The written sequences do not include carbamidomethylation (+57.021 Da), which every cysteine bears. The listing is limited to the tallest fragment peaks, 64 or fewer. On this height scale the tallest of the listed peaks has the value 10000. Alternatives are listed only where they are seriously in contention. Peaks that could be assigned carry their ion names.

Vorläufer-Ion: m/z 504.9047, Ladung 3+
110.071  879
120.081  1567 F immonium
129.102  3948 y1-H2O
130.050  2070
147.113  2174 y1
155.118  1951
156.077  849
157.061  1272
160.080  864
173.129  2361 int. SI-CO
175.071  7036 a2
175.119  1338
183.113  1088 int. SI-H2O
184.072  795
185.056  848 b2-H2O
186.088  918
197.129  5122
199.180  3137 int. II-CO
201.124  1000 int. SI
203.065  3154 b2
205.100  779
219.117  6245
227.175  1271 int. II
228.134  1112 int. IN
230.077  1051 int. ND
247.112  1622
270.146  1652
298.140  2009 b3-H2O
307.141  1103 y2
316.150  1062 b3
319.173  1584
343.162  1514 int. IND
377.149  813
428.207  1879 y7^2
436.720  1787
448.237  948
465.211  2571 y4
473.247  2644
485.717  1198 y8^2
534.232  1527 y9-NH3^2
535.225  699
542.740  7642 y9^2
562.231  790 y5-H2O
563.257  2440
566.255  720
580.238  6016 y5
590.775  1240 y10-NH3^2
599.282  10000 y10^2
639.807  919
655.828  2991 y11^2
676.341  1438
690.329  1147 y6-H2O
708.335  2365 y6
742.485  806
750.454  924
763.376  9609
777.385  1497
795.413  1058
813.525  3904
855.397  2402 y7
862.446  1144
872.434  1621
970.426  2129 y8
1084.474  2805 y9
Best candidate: DSIINDFKN[Deamidated]GTCK
Estimated confidence: secure
Modified residues: deamidation on N9
Elemental formula: C63H101N17O24S
Calculated monoisotopic mass: 1511.6926 Da
Matched intensity: 57%
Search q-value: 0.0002
Protein: Probable ATP-dependent RNA helicase DDX46 (DDX46, Q7L014)
Protein positions: 659-671
Taxon: Homo sapiens
Observed mass: 1511.692 Da

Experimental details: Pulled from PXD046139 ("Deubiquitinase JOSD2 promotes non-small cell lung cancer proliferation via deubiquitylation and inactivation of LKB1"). Sample from Homo sapiens. Sample conditions: material: cell lysate affinity pull-down. The peptides come from proteins digested with trypsin. Spectra were recorded on Q Exactive Plus using HCD fragmentation.